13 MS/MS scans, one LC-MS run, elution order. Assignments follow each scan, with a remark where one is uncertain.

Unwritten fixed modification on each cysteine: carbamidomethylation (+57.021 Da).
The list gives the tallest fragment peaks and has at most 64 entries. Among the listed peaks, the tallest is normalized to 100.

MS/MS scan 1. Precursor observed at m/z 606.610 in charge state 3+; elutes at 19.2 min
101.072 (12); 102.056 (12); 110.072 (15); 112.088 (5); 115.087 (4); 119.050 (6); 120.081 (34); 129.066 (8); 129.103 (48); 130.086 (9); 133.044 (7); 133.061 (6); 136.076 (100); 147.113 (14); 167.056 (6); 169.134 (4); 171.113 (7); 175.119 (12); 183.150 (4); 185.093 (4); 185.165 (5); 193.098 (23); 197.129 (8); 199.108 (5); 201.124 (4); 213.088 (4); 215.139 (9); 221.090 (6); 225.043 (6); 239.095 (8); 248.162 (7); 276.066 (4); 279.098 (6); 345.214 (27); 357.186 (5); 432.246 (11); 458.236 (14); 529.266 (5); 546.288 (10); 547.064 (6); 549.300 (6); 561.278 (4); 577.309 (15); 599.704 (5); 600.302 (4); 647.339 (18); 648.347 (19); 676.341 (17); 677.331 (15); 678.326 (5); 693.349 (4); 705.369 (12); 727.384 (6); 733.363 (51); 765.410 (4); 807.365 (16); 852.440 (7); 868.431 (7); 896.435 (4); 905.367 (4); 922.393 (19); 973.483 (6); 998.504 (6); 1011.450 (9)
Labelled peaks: y1 147.113, y2 248.162, y3 345.214, y4 432.246, y5 546.288, y6 647.339, y7 807.365, y8 922.393, b3 357.186, b4 458.236, b6 676.341, b7 733.363, b8 896.435, b9 1011.450, y1-H2O 129.103, y1-NH3 130.086, y5-NH3 529.266, y8-NH3 905.367, a6 648.347, a7 705.369, a8 868.431, internal AG-CO 101.072, internal AG 129.066, internal PT-CO 171.113, internal SP 185.093, internal PT 199.108, internal DC 276.066, internal YD 279.098, immonium E 102.056, immonium R-NH3 112.088, immonium F 120.081, immonium C(cam) 133.044, immonium Y 136.076
Candidate: RAETFAGYDCTNSPTK (0.99)
Observed mass: 1816.808 Da

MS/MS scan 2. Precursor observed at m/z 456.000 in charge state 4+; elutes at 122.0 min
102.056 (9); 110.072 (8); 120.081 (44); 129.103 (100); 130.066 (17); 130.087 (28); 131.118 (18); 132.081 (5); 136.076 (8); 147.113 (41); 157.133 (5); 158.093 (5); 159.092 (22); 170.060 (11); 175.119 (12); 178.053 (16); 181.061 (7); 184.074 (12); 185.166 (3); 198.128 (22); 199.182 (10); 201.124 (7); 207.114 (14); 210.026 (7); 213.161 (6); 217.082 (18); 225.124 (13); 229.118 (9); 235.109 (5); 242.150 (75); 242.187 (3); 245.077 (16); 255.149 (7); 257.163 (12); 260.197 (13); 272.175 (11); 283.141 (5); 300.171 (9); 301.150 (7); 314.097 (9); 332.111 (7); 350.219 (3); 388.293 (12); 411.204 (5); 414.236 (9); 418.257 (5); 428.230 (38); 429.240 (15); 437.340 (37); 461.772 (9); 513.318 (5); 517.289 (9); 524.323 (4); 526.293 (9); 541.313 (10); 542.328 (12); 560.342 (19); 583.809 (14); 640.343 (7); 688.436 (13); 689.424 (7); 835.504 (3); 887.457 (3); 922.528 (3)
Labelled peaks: y1 147.113, y2 260.197, y3 388.293, y5 560.342, y6 688.436, y7 835.504, y7(2+) 418.257, y8 922.528, y8(2+) 461.772, y9(2+) 526.293, y10(2+) 583.809, y11(2+) 640.343, b2 242.150, b3 428.230, b4 541.313, y1-H2O 129.103, y1-NH3 130.087, y2-H2O 242.187, y5-H2O 542.328, y9-H2O(2+) 517.289, b2-NH3 225.124, b3-NH3 411.204, a4 513.318, internal LD-CO 201.124, internal SF-CO 207.114, internal ES 217.082, internal LD 229.118, internal SF 235.109, internal DE 245.077, internal WL-CO 272.175, internal WL 300.171, internal KGD 301.150, internal DES-H2O 314.097, internal DES 332.111, internal GDKI 414.236, immonium E 102.056, immonium F 120.081, immonium W 159.092
Candidate: LQWLLDESFKGDKIK at M+1 (0.90)
Observed mass: 1819.971 Da (M+1 peak)

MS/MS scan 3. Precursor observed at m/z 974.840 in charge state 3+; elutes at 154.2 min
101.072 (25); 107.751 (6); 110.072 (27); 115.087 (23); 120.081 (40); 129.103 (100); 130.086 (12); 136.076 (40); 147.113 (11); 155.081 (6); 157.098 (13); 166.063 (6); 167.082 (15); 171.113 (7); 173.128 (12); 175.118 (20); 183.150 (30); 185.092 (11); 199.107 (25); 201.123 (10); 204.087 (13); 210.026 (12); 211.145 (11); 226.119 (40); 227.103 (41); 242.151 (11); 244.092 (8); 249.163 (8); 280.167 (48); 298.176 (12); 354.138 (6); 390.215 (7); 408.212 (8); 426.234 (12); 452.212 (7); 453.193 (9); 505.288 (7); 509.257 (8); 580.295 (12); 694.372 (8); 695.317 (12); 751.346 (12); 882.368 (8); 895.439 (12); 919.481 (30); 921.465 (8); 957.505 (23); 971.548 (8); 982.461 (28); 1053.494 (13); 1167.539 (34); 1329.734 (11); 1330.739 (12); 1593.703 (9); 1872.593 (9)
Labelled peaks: y1 147.113, y4 408.212, y5 509.257, y6 580.295, y7 695.317, y9 895.439, y10 982.461, y11 1053.494, y12 1167.539, b6 694.372, b8 919.481, b12 1329.734, y1-H2O 129.103, y1-NH3 130.086, internal PLS-H2O 280.167, internal PLS 298.176, internal QPLS 426.234, internal PEPQ 452.212, internal PEPE 453.193, immonium Q 101.072, b12 13C 1330.739
Candidate: KLPEPEPQPLSLPSLQNASSLDATSSSK at M+1 (0.80) or KLPEPEPQPLSLPSLQ[Deamidated]NASSLDATSSSK (0.10)
Deamidation and a 13C precursor both add about 1 Da.
Observed mass: 2921.498 Da (M+1 peak)

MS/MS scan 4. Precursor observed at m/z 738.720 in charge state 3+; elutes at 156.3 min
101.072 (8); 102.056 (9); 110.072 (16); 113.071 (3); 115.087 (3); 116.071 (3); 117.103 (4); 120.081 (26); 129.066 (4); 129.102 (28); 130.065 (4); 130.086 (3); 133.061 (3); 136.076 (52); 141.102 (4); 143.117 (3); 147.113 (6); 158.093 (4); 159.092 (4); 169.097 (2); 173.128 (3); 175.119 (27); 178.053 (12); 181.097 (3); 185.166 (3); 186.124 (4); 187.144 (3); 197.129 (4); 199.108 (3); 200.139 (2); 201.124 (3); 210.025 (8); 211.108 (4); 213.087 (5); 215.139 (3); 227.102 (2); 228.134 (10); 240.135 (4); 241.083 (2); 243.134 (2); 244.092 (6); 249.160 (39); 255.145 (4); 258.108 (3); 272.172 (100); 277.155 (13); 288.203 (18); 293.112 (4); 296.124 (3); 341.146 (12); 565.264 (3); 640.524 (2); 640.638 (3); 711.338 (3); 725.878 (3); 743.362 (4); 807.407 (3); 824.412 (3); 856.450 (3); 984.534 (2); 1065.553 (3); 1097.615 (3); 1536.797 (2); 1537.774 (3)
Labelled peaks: y1 175.119, y2 272.172, y6 743.362, y7 856.450, y8 984.534, y9 1097.615, b2 277.155, y1-NH3 158.093, y2-NH3 255.145, a2 249.160, internal EP-CO 199.108, internal NL-CO 200.139, internal PD 213.087, internal EL-CO 215.139, internal EP 227.102, internal NL 228.134, internal EL 243.134, internal DQ 244.092, internal QE 258.108, internal YE 293.112, internal PDQ 341.146, immonium Q 101.072, immonium E 102.056, immonium Y 136.076
Candidate: LYEPDQLQELKIENLDPR at M+1 (0.90)
Observed mass: 2213.138 Da (M+1 peak)

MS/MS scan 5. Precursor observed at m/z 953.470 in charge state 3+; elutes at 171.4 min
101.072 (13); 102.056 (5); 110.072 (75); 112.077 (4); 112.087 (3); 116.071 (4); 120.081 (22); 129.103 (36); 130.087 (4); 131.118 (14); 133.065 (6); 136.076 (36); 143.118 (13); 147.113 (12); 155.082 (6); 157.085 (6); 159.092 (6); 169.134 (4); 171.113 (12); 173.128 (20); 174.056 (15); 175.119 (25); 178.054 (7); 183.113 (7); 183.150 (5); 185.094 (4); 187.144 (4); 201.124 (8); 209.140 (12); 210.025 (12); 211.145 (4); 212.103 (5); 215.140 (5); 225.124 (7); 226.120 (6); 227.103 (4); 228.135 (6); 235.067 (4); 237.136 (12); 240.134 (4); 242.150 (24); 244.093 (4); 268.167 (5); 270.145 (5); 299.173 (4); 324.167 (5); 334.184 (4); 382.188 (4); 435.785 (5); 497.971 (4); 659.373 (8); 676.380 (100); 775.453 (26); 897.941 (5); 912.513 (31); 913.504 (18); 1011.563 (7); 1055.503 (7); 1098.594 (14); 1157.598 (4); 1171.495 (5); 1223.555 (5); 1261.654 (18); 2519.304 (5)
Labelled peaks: y1 175.119, y6 676.380, y7 775.453, y8 912.513, y9 1011.563, y10 1098.594, y11 1261.654, b2 242.150, b2-NH3 225.124, internal GL-CO 143.118, internal GL 171.113, internal VH-CO 209.140, internal QP 226.120, internal VH 237.136, internal VPA 268.167, internal SVH 324.167, internal PFH 382.188, immonium Q 101.072, immonium E 102.056, immonium H 110.072, immonium R-NH3 112.087, immonium F 120.081, immonium Y 136.076
Candidate: LQPFHSTELEDDAIYSVHVPAGLYR at M+1 (0.90)
Observed mass: 2857.388 Da (M+1 peak)

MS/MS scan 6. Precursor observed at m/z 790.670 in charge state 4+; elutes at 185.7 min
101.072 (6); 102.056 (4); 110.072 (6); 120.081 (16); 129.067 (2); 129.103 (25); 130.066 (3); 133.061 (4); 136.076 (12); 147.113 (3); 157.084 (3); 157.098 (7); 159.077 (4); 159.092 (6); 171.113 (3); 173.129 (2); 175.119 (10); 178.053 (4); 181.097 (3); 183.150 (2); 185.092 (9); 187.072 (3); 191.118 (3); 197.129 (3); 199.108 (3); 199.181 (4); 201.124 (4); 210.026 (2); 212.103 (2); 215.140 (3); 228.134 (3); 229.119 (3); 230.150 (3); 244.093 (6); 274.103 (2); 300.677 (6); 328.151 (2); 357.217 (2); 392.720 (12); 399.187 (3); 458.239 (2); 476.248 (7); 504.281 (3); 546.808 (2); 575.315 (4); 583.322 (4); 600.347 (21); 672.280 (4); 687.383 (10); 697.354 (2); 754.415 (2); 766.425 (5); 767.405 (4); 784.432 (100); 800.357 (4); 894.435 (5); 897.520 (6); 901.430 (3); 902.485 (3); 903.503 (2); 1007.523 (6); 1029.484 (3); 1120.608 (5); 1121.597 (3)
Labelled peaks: y1 175.119, y5 600.347, y5(2+) 300.677, y6 687.383, y7 784.432, y7(2+) 392.720, y8 897.520, b4 476.248, b5 575.315, b8 894.435, b9 1007.523, b10 1120.608, y5-NH3 583.322, y7-H2O 766.425, y7-NH3 767.405, b4-H2O 458.239, a2 191.118, internal PS-CO 157.098, internal AS 159.077, internal PT-CO 171.113, internal PT-H2O 181.097, internal PS 185.092, internal AD 187.072, internal LT-H2O 197.129, internal PT 199.108, internal EV-CO 201.124, internal LT 215.140, internal EV 229.119, internal TK 230.150, internal SAD 274.103, internal PTE 328.151, internal KEV 357.217, internal PTEA 399.187, internal FKEV 504.281, immonium Q 101.072, immonium E 102.056, immonium F 120.081
Candidate: AFKEVFGDLLLTKPTEASADQ[Deamidated]LPSPSQLR (0.60) or AFKEVFGDLLLTKPTEASADQLPSPSQLR at M+1 (0.30)
Deamidation and a 13C precursor both add about 1 Da.
Observed mass: 3158.651 Da

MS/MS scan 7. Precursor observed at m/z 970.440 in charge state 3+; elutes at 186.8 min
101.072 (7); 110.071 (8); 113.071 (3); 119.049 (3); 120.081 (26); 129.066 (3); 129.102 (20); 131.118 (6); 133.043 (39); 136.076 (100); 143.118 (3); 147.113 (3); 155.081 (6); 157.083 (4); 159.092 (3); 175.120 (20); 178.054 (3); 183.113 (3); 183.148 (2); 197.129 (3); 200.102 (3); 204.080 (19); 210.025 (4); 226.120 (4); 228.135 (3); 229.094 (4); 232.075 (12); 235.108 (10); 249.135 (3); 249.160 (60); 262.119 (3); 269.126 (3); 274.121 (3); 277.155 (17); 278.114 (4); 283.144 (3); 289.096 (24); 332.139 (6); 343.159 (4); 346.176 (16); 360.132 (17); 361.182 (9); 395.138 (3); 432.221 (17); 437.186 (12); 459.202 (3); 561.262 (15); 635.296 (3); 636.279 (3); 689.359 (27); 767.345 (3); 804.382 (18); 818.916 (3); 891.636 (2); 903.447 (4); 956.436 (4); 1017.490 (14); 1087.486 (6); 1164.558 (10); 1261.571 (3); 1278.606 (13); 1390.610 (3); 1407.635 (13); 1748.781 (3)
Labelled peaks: y1 175.120, y3 361.182, y4 432.221, y5 561.262, y6 689.359, y7 804.382, y8 903.447, y9 1017.490, y10 1164.558, y11 1278.606, y12 1407.635, y16(2+) 956.436, y18(2+) 1087.486, b2 277.155, b3 437.186, b6 636.279, y11-NH3 1261.571, y12-NH3 1390.610, a2 249.160, internal AG-CO 101.072, internal AG 129.066, internal AGA 200.102, internal CA-CO 204.080, internal NL 228.135, internal NN 229.094, internal CA 232.075, internal NF 262.119, internal LC 274.121, internal YN 278.114, internal CAG 289.096, internal GAVD 343.159, internal CAGA 360.132, immonium F 120.081, immonium C(cam) 133.043, immonium Y 136.076
Candidate: YLCAGAVDFYNNLENFNVDKEAGER at M+1 (0.80) or YLCAGAVDFYN[Deamidated]NLENFNVDKEAGER (0.05) or other (0.15)
Observed mass: 2908.298 Da (M+1 peak)

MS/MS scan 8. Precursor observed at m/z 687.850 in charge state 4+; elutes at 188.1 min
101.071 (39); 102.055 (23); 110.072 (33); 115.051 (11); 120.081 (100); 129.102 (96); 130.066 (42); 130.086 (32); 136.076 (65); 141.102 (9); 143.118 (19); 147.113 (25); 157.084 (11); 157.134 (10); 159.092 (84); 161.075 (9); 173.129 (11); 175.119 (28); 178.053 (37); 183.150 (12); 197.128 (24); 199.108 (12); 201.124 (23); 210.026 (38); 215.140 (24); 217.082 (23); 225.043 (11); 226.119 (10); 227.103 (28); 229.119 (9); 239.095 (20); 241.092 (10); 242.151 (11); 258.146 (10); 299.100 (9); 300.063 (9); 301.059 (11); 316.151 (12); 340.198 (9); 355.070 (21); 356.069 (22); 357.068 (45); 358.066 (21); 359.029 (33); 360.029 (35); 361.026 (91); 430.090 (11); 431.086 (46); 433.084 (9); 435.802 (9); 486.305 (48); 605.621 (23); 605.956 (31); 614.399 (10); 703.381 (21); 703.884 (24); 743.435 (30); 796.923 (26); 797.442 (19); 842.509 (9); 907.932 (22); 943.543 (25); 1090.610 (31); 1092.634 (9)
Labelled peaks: y1 147.113, y5 486.305, y6 614.399, y7 743.435, y8 842.509, y9 943.543, y10 1090.610, y13(2+) 703.381, b2 115.051, y1-H2O 129.102, y1-NH3 130.086, b4-H2O 299.100, internal SEV 316.151, internal KPGG 340.198, immonium E 102.055, immonium F 120.081, immonium W 159.092, y13(2+) 13C 703.884
Candidate: GGSDPETTGIQ[Deamidated]IWSEVFTVEKPGGKK (0.45) or GGSDPETTGIQIWSEVFTVEKPGGKK at M+1 (0.40)
Deamidation and a 13C precursor both add about 1 Da.
Observed mass: 2747.371 Da

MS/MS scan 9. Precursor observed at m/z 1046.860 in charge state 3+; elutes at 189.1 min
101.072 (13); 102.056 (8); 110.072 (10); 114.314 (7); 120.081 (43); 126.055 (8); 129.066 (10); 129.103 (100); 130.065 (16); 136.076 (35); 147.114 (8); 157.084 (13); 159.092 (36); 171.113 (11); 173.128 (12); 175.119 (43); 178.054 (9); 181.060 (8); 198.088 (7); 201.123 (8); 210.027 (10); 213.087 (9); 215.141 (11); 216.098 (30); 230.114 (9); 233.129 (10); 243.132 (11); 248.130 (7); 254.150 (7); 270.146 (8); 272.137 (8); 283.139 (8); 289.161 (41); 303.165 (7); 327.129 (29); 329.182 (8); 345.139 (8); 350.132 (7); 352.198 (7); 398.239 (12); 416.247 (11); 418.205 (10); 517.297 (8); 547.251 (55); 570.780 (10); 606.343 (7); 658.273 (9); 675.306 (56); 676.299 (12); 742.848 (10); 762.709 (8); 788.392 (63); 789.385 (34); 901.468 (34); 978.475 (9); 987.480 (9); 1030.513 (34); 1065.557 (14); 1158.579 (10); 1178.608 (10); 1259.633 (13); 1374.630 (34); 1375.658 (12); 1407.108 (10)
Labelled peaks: y1 175.119, y2 289.161, y3 418.205, y4 547.251, y5 675.306, y6 788.392, y7 901.468, y8 1030.513, y9 1158.579, y10 1259.633, y11 1374.630, b3 303.165, b4 416.247, b5 517.297, b10 1065.557, y2-NH3 272.137, y5-NH3 658.273, y9-H2O(2+) 570.780, y12-H2O(2+) 742.848, b4-H2O 398.239, internal SQ-H2O 198.088, internal LT 215.141, internal SQ 216.098, internal TQ 230.114, internal LE 243.132, internal ESQ-H2O 327.129, internal SQL 329.182, internal ESQ 345.139, internal DFS 350.132, immonium Q 101.072, immonium E 102.056, immonium F 120.081
Candidate: SSKLTKDFSALESQLQDTQELLQEENR at M+1 (0.90)
Observed mass: 3137.558 Da (M+1 peak)

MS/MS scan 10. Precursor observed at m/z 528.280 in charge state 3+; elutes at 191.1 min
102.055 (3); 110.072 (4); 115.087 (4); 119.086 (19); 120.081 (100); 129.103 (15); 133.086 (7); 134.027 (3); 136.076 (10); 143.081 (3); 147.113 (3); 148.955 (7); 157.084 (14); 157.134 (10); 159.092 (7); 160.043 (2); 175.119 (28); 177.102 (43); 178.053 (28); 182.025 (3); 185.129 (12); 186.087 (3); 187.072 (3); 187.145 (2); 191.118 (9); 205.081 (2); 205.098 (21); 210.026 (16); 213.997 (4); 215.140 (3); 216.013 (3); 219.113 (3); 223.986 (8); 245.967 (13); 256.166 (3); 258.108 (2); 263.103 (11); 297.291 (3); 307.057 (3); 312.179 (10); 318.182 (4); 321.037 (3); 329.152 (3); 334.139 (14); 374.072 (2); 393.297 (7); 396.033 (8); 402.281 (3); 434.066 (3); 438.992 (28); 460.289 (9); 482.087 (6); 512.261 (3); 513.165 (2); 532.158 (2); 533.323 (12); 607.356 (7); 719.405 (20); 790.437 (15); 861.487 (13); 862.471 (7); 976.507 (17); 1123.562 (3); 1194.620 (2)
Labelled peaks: y1 175.119, y3 402.281, y4 533.323, y5 719.405, y6 790.437, y7 861.487, y8 976.507, y9 1123.562, y10 1194.620, b2 205.098, b3 318.182, a2 177.102, internal AA-CO 115.087, internal AA 143.081, internal LA-CO 157.134, internal LA 185.129, internal DA 187.072, internal AF-CO 191.118, internal AF 219.113, internal LAA 256.166, internal DAA 258.108, internal FD 263.103, internal AFD 334.139, immonium F 120.081, immonium W 159.092
Candidate: GFLAAFDAAWMVKR (0.99)
Observed mass: 1581.818 Da

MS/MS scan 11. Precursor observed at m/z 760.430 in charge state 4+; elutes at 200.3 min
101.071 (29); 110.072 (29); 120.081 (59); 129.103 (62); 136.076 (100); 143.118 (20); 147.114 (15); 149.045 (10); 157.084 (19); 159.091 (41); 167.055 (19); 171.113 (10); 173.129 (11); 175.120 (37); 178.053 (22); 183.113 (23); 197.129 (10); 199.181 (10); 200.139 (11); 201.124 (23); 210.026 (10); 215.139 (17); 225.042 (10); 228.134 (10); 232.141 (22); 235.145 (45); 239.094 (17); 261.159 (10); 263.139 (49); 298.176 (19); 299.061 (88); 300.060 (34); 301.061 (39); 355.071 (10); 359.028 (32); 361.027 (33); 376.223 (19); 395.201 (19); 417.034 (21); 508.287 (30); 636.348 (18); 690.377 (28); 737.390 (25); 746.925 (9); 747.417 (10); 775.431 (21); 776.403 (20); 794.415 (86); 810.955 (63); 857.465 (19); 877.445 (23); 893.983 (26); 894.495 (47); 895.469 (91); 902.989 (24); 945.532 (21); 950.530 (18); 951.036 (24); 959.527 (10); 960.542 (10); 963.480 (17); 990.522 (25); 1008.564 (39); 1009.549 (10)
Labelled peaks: y1 175.120, y2 232.141, y3 395.201, y4 508.287, y5 636.348, y6 737.390, y7 794.415, y8 895.469, y9 1008.564, b2 263.139, b3 376.223, b12(2+) 690.377, b13(2+) 746.925, b14(2+) 775.431, b15(2+) 810.955, b17(2+) 902.989, b18(2+) 959.527, y7-H2O 776.403, y8-H2O 877.445, y9-H2O 990.522, y17-NH3(2+) 857.465, b6-NH3 747.417, b17-H2O(2+) 893.983, b17-NH3(2+) 894.495, b18-H2O(2+) 950.530, b18-NH3(2+) 951.036, a2 235.145, internal LG-CO 143.118, internal LG 171.113, internal SL-CO 173.129, internal SL-H2O 183.113, internal LT-H2O 197.129, internal SL 201.124, internal LT 215.139, internal LF 261.159, internal PSL 298.176, immonium Q 101.071, immonium H 110.072, immonium F 120.081, immonium Y 136.076
Candidate: VYLFLQPRGPHALGAPSLLLTGTQLYGR (0.99)
Observed mass: 3037.691 Da

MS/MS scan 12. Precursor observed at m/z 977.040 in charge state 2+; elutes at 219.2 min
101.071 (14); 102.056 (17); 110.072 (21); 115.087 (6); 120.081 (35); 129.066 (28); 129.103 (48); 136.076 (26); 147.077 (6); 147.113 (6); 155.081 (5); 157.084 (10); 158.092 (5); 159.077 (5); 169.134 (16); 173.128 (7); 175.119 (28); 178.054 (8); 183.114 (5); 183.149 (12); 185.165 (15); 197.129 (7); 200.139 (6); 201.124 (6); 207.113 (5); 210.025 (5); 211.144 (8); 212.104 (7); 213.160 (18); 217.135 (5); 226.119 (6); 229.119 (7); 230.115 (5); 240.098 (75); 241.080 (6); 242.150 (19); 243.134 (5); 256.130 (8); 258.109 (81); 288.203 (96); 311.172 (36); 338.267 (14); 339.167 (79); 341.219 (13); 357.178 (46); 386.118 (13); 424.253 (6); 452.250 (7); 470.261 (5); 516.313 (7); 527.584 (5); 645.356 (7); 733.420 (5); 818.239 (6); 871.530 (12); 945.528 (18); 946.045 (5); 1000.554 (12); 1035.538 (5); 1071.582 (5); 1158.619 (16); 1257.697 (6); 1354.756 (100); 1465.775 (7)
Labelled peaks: y1 175.119, y2 288.203, y4 516.313, y5 645.356, y7 871.530, y8 1000.554, y10 1158.619, y11 1257.697, y12 1354.756, b2 258.109, b3 357.178, b4 470.261, y1-NH3 158.092, y13-NH3 1465.775, b2-H2O 240.098, b2-NH3 241.080, b3-H2O 339.167, b4-H2O 452.250, a1 102.056, a2 230.115, internal SA 159.077, internal PV-CO 169.134, internal VL-CO 185.165, internal PV 197.129, internal LD-CO 201.124, internal VL 213.160, internal QP 226.119, internal LD 229.119, internal LQ 242.150, internal EL 243.134, internal QVL 341.219, immonium Q 101.071
Candidate: EQVLQPVSAELLELDIR at M+1 (0.90)
Observed mass: 1952.065 Da (M+1 peak)

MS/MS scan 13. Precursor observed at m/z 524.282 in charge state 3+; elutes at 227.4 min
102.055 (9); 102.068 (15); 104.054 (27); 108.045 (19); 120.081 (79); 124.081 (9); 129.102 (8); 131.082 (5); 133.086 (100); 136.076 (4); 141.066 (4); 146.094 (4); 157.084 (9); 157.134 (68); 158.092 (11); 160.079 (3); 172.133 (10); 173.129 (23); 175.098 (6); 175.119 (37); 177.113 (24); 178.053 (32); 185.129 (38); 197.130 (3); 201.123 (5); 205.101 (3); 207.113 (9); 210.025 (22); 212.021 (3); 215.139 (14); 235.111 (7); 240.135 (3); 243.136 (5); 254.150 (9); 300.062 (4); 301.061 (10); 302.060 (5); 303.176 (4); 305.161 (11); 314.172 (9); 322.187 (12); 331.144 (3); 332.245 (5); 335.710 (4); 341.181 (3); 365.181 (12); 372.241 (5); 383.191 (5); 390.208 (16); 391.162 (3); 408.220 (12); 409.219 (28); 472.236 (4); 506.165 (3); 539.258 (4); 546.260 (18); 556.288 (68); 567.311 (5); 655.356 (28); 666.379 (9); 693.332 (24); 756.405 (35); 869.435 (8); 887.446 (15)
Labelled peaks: y1 175.119, y2 322.187, y3 409.219, y4 556.288, y5 655.356, y6 756.405, y7 887.446, b2 185.129, b3 314.172, y1-NH3 158.092, y2-NH3 305.161, y4-NH3 539.258, y7-H2O 869.435, b6-H2O 567.311, b7-H2O 666.379, a2 157.134, internal TV-CO 173.129, internal TV 201.123, internal LE-CO 215.139, internal LE 243.136, immonium E 102.055, immonium M 104.054, immonium F 120.081
Candidate: ALELGTVMTVFSFR (0.99)
Observed mass: 1569.824 Da

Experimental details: The biological source of the sample is Homo sapiens. Recorded for this sample: material: peripheral blood mononuclear cells; treatment: inflammatory stimulation plus dexamethasone; extract: cytoplasmic proteins. The sample was digested using trypsin. Fragmentation = HCD.